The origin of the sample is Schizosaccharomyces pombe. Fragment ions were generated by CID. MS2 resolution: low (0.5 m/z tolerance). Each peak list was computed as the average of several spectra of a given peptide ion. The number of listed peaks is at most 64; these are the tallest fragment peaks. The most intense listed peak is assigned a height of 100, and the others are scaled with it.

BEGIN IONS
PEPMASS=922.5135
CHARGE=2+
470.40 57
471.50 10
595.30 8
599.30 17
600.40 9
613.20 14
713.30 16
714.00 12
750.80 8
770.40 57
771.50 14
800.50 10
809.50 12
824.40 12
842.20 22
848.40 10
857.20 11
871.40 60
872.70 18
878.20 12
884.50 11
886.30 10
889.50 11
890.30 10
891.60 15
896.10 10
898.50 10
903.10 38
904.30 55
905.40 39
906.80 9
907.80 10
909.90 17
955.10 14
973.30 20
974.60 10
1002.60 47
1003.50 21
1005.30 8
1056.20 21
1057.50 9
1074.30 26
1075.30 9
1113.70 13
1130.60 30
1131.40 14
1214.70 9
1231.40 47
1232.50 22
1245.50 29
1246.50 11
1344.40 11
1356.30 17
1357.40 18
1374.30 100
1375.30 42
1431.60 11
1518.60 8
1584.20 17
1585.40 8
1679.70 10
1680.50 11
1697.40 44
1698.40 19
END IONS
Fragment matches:
470.40	y4
599.30	y5 +E
713.30	y6 +N
770.40	y7 +G
871.40	y8 +T
1002.60	y9 +M
1130.60	y10 +Q
1231.40	y11 +T
1344.40	y12 +L
1431.60	y13 +S
1518.60	y14 +S
809.50	y15++ +V
613.20	b6
842.20	b8 +TQ
973.30	b9 +M
1074.30	b10 +T
1245.50	b12 +GN
1374.30	b13 +E
595.30	b6-H2O
824.40	b8-H2O
1057.50	b10-NH3
1679.70	b16-H2O
471.50	y4 13C
600.40	y5 13C
771.50	y7 13C
1003.50	y9 13C
1075.30	b10 13C
1232.50	y11 13C
1246.50	b12 13C
1375.30	b13 13C
1680.50	b16-H2O 13C
ID: ILVSSLTQMTGNEPLLK (firm, 99%)
Matched intensity: 59%
Bond coverage: 12 of 16
Residues whose order the peaks leave open: P14-K17